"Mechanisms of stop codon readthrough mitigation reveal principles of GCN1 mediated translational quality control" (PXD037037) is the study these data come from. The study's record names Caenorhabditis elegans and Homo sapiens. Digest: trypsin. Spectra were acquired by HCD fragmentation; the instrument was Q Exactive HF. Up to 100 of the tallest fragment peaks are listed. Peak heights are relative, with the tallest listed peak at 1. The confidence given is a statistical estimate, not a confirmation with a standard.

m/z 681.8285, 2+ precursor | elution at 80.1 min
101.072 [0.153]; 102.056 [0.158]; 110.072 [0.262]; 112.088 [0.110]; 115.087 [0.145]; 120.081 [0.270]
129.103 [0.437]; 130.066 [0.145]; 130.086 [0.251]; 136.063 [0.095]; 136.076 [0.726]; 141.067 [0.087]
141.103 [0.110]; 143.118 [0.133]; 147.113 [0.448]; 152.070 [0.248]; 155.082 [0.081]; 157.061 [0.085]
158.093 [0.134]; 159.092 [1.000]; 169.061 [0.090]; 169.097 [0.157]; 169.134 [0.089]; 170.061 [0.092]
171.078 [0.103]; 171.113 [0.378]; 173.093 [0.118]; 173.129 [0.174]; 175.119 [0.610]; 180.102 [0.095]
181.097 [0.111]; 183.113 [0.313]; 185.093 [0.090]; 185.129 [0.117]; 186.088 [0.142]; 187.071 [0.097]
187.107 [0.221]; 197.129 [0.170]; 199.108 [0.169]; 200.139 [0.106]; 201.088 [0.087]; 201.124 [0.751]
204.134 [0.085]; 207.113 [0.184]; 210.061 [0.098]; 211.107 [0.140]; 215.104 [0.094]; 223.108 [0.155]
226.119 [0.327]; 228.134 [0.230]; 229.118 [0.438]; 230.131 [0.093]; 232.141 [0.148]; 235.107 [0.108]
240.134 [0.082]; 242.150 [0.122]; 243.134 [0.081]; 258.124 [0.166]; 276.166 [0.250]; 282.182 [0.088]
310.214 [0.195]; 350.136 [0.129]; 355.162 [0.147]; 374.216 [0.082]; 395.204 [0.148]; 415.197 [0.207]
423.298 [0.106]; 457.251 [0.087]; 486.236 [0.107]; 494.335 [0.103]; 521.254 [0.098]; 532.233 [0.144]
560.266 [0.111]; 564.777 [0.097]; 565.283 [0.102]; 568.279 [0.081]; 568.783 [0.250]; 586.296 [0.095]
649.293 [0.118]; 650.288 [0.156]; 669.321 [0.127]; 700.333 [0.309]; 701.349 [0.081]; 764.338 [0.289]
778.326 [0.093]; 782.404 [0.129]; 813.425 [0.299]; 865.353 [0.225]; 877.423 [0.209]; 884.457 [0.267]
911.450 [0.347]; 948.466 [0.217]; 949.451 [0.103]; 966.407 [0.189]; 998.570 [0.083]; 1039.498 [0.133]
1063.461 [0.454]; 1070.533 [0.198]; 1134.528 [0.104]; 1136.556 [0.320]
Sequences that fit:
1. VEWALNEM[Oxidation]AQR (prob. 0.99)
Modifications: oxidation on M8 | Calculated mass: 1361.6398 Da | Error: +2.0 ppm | Matched intensity: 33% | Cleavages seen: 8 of 10 | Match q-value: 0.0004 | Source protein: HEAT repeat-containing protein 1 homolog (toe-1, Q23495) | Residues: 529-539 | Taxon: Caenorhabditis elegans
Marked peaks: 175.119: y1, 374.216: y3, 521.254: y4, 650.288: y5, 764.338: y6, 877.423: y7, 948.466: y8, 1134.528: y9, 229.118: b2, 415.197: b3, 486.236: b4, 158.093: y1-NH3, 457.251: y4-CH4SO, 586.296: y5-CH4SO, 700.333: y6-CH4SO, 813.425: y7-CH4SO, 884.457: y8-CH4SO, 1070.533: y9-CH4SO, 211.107: b2-H2O, 201.124: a2, 101.072: imm. Q, 102.056: imm. E, 112.088: imm. R-NH3, 159.092: imm. W